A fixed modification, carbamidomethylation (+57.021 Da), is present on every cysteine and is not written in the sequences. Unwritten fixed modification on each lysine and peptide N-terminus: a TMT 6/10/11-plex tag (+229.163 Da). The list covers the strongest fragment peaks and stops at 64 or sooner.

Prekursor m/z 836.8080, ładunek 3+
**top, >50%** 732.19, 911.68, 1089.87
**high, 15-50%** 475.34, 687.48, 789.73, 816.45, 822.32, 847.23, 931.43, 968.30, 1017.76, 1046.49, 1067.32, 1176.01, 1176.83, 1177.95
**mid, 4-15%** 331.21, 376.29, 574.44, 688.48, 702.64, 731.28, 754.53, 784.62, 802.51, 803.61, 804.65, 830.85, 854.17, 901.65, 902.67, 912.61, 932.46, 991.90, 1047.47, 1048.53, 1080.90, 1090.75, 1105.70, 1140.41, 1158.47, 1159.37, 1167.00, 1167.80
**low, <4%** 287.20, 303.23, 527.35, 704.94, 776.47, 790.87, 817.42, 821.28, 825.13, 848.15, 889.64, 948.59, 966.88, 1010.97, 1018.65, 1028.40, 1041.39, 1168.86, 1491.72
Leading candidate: TPVSSDDDKGFVDLVVK
Est. probability: 99%
Molecular formula: C104[13C]12H189N22[15N]3O35
Calculated mass: 2507.4092 Da
Error: -2.8 ppm
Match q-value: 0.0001
Protein match: NADH-cytochrome b5 reductase 3 (Cyb5r3, P20070)
Location: 95-111
Taxon: Rattus norvegicus
Cleavage: one end was not made by the enzyme
Order not fixed by the main ion series: P2-V3, S4-D6, G10-F11
Marked peaks: a1 (303.23); b1 (331.21); y1 (376.29); y2 (475.34); b3 (527.35); y3 (574.44); y4 (687.48); y4+i (688.48); b9²⁺ (702.64); y9²⁺ (732.19); y10²⁺ (789.73); y5 (802.51); y5+i (803.61); b11²⁺ (804.65); b6 (816.45); b6+i (817.42); prec-H2O³⁺ (830.85); y11²⁺ (847.23); b12²⁺ (854.17); y6 (901.65); b13²⁺ (911.68); b7 (931.43); b7+i (932.46); b14²⁺ (968.30); y14²⁺ (991.90); b15²⁺ (1017.76); b8-H2O (1028.40); b8 (1046.49); b8+i (1047.47); b16²⁺ (1067.32); y16²⁺ (1089.87); y8 (1105.70)

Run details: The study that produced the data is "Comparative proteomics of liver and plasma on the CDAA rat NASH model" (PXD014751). Organism of origin: Rattus norvegicus. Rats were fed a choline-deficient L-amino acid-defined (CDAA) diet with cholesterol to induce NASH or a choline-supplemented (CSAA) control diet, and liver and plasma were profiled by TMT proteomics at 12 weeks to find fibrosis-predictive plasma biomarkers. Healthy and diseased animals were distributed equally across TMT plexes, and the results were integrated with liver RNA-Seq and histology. Recorded for this sample: strain: Han Wistar (RjHan:WI); time: 12 weeks on diet; diet: CDAA and CSAA animals mixed in one TMT plex. Cleaved with trypsin. MS2 spectra: CID, acquired on Orbitrap Fusion Lumos. The fragment scans are low resolution (about ±0.5 m/z).